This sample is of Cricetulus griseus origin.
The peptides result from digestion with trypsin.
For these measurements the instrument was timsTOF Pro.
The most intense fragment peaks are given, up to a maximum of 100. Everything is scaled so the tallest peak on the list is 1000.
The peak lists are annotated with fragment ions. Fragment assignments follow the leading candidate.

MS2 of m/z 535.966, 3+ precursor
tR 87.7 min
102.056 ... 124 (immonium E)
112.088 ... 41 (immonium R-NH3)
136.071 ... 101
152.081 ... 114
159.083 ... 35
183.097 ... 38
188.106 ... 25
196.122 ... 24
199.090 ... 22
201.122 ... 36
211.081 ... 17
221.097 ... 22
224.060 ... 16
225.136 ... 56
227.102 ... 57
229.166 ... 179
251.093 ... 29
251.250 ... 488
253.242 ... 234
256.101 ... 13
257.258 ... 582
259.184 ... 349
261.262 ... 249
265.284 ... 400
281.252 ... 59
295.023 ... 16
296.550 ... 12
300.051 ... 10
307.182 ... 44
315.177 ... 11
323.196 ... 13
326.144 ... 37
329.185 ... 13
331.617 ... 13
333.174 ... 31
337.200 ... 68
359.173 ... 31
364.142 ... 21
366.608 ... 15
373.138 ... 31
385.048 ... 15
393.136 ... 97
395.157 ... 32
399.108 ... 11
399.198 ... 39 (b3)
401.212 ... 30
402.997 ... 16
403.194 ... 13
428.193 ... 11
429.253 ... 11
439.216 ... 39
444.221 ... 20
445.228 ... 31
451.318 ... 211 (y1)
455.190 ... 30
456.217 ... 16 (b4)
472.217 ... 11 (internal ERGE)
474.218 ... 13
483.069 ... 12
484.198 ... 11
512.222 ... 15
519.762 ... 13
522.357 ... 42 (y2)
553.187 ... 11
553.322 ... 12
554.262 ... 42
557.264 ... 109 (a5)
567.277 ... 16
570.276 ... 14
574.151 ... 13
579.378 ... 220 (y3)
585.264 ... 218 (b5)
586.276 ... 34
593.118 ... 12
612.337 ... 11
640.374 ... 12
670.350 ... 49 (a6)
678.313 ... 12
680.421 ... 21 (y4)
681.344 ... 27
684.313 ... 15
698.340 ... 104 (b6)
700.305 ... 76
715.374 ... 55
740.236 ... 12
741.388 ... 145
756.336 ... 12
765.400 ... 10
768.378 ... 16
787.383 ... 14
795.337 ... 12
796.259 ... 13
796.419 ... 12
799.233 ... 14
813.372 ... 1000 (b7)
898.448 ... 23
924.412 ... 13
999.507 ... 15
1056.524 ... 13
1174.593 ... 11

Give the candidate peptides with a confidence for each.
  [Acetyl]-AERGELDLTGAK[TMTpro] (99%)

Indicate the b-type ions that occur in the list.
b3, b4, b5, b6 and b7.

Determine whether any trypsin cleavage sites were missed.
After R3; 1 in total.

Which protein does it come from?
General transcription factor IIF subunit 2 (Gtf2f2, G3H834), residues 2 to 13.